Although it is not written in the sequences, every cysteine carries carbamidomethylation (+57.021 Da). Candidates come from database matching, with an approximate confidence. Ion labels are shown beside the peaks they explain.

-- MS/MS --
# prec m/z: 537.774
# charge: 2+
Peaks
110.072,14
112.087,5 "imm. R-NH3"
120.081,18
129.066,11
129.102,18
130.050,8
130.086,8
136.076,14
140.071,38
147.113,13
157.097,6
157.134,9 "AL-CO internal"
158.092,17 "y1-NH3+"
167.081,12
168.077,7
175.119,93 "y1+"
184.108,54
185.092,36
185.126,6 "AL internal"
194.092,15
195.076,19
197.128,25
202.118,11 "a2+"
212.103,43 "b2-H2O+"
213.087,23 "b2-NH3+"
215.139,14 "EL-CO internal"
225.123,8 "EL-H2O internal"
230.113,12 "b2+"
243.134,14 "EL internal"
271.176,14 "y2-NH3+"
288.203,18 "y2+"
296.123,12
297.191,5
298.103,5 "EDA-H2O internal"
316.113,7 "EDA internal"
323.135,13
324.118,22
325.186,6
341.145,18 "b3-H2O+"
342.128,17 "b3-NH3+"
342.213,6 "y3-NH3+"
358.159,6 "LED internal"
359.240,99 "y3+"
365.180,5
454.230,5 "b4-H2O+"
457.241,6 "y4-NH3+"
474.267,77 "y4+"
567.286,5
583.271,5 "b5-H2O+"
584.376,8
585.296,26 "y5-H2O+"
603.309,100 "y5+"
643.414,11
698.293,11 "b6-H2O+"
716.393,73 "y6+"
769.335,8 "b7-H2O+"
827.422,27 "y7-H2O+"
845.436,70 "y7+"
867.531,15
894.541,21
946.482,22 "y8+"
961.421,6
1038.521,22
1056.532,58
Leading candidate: QTELEDALR [confident, 99%]
Matched intensity: 62% | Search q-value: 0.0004 | Precursor neutral mass: 1073.533 Da

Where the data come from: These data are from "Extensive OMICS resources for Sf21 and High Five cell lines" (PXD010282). Species in the dataset: Spodoptera frugiperda and Trichoplusia ni. Recorded for this sample: strain: Sf21; material: cells; extract: tryptic peptides, high pH reversed-phase prefractionated; method: MaxQuant Andromeda peak list, HCD FTMS. Proteolytic enzyme: trypsin. Fragments with a clear isotope pattern were recalculated as singly charged ions.